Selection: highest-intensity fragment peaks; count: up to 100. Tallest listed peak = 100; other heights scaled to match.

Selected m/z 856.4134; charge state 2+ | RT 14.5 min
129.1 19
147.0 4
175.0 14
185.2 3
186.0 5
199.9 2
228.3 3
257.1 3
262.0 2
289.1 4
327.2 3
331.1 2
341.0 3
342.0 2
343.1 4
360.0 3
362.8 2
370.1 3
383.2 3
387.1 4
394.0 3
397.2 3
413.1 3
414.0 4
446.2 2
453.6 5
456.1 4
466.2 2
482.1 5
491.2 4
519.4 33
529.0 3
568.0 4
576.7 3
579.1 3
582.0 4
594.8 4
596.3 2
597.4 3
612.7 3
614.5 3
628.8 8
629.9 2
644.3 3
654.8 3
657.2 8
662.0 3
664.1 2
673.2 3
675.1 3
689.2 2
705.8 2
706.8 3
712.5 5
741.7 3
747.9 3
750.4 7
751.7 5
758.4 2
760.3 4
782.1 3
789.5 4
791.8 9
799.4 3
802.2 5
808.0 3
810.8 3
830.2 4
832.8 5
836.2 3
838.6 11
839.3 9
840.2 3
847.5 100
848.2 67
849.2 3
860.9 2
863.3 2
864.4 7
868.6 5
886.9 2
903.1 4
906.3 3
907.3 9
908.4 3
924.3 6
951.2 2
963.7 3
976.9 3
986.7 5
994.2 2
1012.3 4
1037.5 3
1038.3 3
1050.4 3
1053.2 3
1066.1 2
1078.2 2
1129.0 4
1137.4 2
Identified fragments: precursor-H2O^2 (847.5) | precursor-NH3^2 (848.2) | y9^2 (519.4) | y1 (175.0) | y8-NH3 (907.3) | y5 or b6-H2O (657.2) | y3 (387.1) | b3-NH3 (343.1) | b10-NH3 (1038.3) | b6 (675.1) | y8-H2O (906.3) | b4-H2O (413.1) | y3-NH3 (370.1) | y8-NH3 isotope (908.4) | b3 (360.0)
Peptide call: QC[Carbamidomethyl]AAEDIPAVNRPDR
Posterior probability: 98%
Modified residues: carbamidomethylation on C2
Elemental formula: C69H114N24O25S
Monoisotopic mass: 1710.8108 Da
Precursor error: +0.9 ppm
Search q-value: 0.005
Species: Drosophila melanogaster
Measured neutral mass: 1710.812 Da
Residues the ladder does not order: Q1-A3, A4-D6, I7-R12, P13-D14

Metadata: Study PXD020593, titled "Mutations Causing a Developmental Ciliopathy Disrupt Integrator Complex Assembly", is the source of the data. Organisms in this study: Drosophila melanogaster and Homo sapiens. Sample details: strain: S2. Protease used: trypsin. Mass spectrometer used: Orbitrap Fusion. MS2 resolution: low (0.5 m/z tolerance).